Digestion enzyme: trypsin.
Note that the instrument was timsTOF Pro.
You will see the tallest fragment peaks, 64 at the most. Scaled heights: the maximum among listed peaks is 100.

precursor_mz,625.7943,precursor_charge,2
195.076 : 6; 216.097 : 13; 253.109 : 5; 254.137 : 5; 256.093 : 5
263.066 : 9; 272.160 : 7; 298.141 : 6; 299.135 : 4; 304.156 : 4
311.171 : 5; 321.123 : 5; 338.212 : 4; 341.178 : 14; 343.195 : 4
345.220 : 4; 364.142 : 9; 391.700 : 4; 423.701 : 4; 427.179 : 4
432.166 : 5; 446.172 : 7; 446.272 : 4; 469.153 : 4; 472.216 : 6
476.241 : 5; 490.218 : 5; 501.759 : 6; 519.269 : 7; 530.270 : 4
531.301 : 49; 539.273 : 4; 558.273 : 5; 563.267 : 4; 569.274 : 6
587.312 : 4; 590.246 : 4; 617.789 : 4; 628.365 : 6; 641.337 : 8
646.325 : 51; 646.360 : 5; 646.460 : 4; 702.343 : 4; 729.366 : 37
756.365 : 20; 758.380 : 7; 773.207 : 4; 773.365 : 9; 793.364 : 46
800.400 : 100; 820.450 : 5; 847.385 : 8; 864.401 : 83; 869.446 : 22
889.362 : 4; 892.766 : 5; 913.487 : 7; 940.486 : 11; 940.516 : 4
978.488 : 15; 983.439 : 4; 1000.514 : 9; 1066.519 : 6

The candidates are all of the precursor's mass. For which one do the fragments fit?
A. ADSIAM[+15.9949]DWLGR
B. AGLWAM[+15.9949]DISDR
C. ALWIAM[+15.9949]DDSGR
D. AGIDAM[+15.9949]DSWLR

A, that is, ADSIAM[+15.9949]DWLGR.

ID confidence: 0.99
Peak assignments:
256.093  b3-H2O
272.160  int SIA
345.220  y3
423.701  y7-H2O++
472.216  int DWLG
531.301  y4
646.325  y5
729.366  y6-CH4SO
793.364  y6
800.400  y7-CH4SO
847.385  y7-NH3
864.401  y7
913.487  y8-CH4SO
1000.514  y9-CH4SO